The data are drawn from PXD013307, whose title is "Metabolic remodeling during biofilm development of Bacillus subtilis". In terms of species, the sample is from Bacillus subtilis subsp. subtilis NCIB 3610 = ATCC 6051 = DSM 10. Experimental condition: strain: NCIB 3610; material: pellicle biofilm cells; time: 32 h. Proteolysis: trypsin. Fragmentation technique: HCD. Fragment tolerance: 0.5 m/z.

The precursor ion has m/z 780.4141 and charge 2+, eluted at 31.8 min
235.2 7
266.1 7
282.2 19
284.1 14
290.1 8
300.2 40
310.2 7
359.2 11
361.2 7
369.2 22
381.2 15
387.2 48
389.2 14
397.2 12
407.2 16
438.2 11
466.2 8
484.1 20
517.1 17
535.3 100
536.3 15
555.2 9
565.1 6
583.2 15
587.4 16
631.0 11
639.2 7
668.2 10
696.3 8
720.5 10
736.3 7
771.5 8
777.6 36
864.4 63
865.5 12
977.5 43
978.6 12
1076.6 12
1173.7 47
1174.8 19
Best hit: PSDSPVLSGGKPGPHK (high)
Modifications: none
Intensity explained: 87%
Bond coverage: 11 of 15
Protein's organism: Bacillus subtilis
Labelled peaks: y_2-H2O (266.1) | b_3-H2O (282.2) | y_2 (284.1) | b_3 (300.2) | a_4 (359.2) | b_4-H2O (369.2) | y_3 (381.2) | b_4 (387.2) | y_8^2 (389.2) | y_4 (438.2) | b_5-H2O (466.2) | b_5 (484.1) | y_5 (535.3) | y_5 M+1 (536.3) | a_6 (555.2) | b_6-H2O (565.1) | b_6 (583.2) | y_12^2 (587.4) | y_13^2 (631.0) | b_7 (696.3) | y_7 (720.5) | p-H2O^2 (771.5) | y_8 (777.6) | y_9 (864.4) | y_9 M+1 (865.5) | y_10 (977.5) | y_10 M+1 (978.6) | y_11 (1076.6) | y_12 (1173.7) | y_12 M+1 (1174.8)